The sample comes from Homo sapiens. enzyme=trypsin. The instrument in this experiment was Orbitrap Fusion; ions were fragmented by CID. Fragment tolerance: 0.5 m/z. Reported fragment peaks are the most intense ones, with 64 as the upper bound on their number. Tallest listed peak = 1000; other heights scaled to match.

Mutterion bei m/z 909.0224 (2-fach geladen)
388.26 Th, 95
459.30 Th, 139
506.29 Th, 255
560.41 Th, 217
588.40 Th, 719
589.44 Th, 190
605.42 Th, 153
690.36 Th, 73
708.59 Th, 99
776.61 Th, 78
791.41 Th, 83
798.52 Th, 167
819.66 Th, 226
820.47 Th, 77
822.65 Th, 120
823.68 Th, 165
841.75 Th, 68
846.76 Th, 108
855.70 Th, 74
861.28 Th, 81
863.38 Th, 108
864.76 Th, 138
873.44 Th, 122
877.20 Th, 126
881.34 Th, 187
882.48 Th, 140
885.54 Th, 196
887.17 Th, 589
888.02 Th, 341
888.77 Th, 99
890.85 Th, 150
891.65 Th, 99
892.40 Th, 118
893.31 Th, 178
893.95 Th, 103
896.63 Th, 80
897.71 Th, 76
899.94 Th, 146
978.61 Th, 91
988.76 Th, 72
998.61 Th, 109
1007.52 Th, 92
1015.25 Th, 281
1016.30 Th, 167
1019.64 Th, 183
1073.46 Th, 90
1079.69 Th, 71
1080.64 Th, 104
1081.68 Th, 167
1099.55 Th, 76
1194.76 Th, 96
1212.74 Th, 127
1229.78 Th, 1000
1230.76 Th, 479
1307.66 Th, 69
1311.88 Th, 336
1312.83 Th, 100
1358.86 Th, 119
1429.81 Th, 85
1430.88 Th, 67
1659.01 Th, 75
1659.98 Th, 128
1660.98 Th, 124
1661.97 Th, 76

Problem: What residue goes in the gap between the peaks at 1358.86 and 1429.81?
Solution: The gap comes to 70.95. The residue that fits is alanine (A), residue mass 71.04.

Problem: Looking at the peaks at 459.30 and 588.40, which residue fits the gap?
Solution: The match is glutamate (E): gap 129.10, residue mass 129.04.

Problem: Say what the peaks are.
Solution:
506.29: y4
605.42: y5 +V
819.66: y7 +TI
1019.64: y9 +TV
1229.78: y11 +PI
1358.86: y12 +E
1429.81: y13 +A
388.26: b2 +[+229.1629]-GT
459.30: b3 +A
588.40: b4 +E
798.52: b6 +PI
998.61: b8 +TV
1099.55: b9 +T
1212.74: b10 +I
1311.88: b11 +V
1081.68: b9-H2O
1194.76: b10-H2O
560.41: a4
899.94: precursor-H2O++
589.44: b4 isotope
820.47: y7 isotope
1230.76: y11 isotope
1312.83: b11 isotope
1430.88: y13 isotope

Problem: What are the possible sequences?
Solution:
  [+229.1629]-GTAEPITVTIVPAYR (0.99)

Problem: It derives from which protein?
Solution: 2'-5'-oligoadenylate synthase-like protein (OASL, Q15646), residues 144 to 158.